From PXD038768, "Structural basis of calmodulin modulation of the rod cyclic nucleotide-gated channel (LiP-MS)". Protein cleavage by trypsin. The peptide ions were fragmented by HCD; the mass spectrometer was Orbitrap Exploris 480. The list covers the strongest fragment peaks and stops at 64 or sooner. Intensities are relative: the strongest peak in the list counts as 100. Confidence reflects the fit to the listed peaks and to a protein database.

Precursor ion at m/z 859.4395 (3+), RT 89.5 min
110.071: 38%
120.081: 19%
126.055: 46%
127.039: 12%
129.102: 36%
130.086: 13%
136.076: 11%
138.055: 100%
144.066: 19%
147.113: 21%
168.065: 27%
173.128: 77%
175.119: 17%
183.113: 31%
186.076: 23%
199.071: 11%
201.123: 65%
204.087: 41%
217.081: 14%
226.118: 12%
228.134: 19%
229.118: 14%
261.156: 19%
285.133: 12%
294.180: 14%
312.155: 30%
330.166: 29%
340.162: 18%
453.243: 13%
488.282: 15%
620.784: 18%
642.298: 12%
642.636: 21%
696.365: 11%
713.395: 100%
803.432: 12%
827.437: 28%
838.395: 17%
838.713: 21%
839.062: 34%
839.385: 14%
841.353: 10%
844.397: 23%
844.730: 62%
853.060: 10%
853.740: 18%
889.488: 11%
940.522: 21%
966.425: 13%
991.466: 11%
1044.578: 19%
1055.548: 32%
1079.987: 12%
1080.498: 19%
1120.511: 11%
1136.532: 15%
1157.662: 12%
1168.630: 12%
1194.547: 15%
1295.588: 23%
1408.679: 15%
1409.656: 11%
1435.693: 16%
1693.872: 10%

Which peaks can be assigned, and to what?
147.113 (y1 +K); 261.156 (y2 +N); 488.282 (y4 +NI); 713.395 (y6 +PQ); 827.437 (y7 +N); 940.522 (y8 +L); 1055.548 (y9 +D); 1168.630 (y10 +L); 201.123 (b2 +LS); 330.166 (b3 +E); 1295.588 (b12); 1408.679 (b13 +L); 129.102 (y1-H2O); 130.086 (y1-NH3); 696.365 (y6-NH3); 183.113 (b2-H2O); 312.155 (b3-H2O); 173.128 (a2); 340.162 (internal NPQ); 453.243 (internal LNPQ); 110.071 (imm H)

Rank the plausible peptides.
#1 LSEISESHPNSNLLDLNPQNINK [very high]

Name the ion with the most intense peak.
The signal at m/z 713.395 is annotated y6: the last 6 residues (PQNINK), charge 1+.

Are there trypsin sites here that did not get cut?
Missed sites: 0.

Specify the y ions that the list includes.
y1, y2, y4, y6, y7, y8, y9 and y10.

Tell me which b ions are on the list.
b2, b3, b12 and b13.